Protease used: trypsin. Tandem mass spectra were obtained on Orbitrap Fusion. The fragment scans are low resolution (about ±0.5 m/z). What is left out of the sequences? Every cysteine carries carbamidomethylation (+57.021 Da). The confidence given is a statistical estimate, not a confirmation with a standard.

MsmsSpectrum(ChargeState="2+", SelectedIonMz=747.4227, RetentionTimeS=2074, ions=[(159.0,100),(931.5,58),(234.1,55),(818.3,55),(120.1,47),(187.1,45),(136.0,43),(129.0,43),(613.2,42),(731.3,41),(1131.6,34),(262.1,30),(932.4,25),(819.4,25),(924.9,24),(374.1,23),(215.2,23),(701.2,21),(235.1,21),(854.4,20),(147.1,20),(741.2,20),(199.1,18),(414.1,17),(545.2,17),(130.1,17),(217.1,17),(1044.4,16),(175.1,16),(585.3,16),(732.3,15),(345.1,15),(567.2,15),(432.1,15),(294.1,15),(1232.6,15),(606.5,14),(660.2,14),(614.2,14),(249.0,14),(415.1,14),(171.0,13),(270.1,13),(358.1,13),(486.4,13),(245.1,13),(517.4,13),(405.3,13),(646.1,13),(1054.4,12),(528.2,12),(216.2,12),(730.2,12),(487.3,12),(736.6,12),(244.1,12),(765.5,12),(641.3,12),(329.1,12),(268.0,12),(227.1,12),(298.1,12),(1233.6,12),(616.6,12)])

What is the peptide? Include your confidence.
1. NFTSLISPFLGVAK	0.99

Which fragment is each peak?
120.1 (Imm-F), 129.0 (y1-H2O), 147.1 (y1), 234.1 (a2), 245.1 (b2-NH3), 262.1 (b2), 345.1 (b3-H2O), 374.1 (y4), 432.1 (b4-H2O), 545.2 (b5-H2O), 731.3 (y7), 732.3 (y7 M+1), 818.3 (y8), 819.4 (y8 M+1), 931.5 (y9), 932.4 (y9 M+1), 1044.4 (y10), 1131.6 (y11), 1232.6 (y12), 1233.6 (y12 M+1)

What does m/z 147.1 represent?
m/z 147.1 corresponds to y1, i.e. the last residue (K), charge 1+.